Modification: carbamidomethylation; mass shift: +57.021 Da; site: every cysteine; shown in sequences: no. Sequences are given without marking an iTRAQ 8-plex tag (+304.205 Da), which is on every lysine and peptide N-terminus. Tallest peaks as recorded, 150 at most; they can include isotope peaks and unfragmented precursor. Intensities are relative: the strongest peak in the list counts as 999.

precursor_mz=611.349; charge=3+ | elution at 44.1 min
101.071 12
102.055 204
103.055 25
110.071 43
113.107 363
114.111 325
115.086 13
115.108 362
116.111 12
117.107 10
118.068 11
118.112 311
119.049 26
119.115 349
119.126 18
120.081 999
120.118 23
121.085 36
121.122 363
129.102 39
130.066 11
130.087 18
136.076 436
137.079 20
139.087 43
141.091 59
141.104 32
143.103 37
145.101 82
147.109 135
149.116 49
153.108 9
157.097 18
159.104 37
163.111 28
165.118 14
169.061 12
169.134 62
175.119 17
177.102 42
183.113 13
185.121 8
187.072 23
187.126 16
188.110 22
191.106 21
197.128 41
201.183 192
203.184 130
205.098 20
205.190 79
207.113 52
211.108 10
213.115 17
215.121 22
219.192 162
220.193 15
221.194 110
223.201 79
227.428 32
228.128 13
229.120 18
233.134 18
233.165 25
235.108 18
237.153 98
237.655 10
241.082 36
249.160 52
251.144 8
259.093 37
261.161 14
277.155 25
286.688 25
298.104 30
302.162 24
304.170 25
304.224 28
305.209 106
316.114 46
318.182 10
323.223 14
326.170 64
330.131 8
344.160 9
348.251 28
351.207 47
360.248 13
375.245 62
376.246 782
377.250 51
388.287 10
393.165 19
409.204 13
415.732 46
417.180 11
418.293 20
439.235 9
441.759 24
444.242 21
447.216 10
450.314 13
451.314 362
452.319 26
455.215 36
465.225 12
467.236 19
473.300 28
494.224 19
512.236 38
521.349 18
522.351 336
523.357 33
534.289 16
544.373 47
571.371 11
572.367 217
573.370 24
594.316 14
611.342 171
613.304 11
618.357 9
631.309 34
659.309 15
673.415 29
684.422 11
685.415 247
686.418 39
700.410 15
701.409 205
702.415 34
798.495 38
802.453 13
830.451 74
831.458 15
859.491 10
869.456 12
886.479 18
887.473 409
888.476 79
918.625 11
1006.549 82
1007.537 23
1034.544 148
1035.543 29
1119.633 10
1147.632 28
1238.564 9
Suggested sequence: APVEEGFLYAK
Conf.: secure, 99%
Modifications: only the fixed ones
Formula: C72[13C]14H134N18[15N]2O23
Calculated mass: 1831.0341 Da
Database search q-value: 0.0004
Neutral mass: 1831.025 Da
Residues whose order the peaks leave open: none
Peak labels:
* 376.246 = b1
* 136.076 = imm(Y)
* 887.473 = b6
* 121.122 = reporter ion
* 113.107 = reporter ion
* 451.314 = y1
* 115.108 = reporter ion
* 119.115 = reporter ion
* 522.351 = y2
* 114.111 = reporter ion
* 118.112 = reporter ion
* 685.415 = y3
* 572.367 = b3
* 701.409 = b4
* 102.055 = imm(E)
* 1034.544 = b7
* 305.209 = cleaved tag
* 1006.549 = a7
* 888.476 = b6 isotope
* 830.451 = b5
* 326.170 = internal PVE
* 169.134 = internal PV-CO
* 249.160 = internal LY-CO
* 207.113 = internal YA-CO
* 377.250 = b1 isotope
* 544.373 = a3
* 316.114 = internal EEG
* 177.102 = internal GF-CO
* 197.128 = internal PV
* 686.418 = y3 isotope
* 512.236 = internal PVEEG
* 798.495 = y4
* 259.093 = internal EE
* 241.082 = internal EE-H2O
* 702.415 = b4 isotope
* 523.357 = y2 isotope
* 298.104 = internal EEG-H2O
* 673.415 = a4
* 1035.543 = b7 isotope
* 473.300 = b2
* 1147.632 = b8
* 348.251 = a1
* 452.319 = y1 isotope
* 277.155 = internal LY
* 573.370 = b3 isotope
* 187.072 = internal EG
* 120.118 = reporter ion
* 137.079 = imm(Y) isotope
* 205.098 = internal GF
* 235.108 = internal YA
* 831.458 = b5 isotope
* 802.453 = a5
* 869.456 = b6-H2O
* 116.111 = reporter ion
* 169.061 = internal EG-H2O
* 318.182 = internal GFL
* 1119.633 = a8
* 117.107 = reporter ion

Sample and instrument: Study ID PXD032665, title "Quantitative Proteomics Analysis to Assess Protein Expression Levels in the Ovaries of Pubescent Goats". Sample from Capra hircus. Sample details: strain: Anhui white goat; material: ovary; itraq mix: prepubertal and pubertal ovaries. The digestion used trypsin. Instrument used: Q Exactive HF.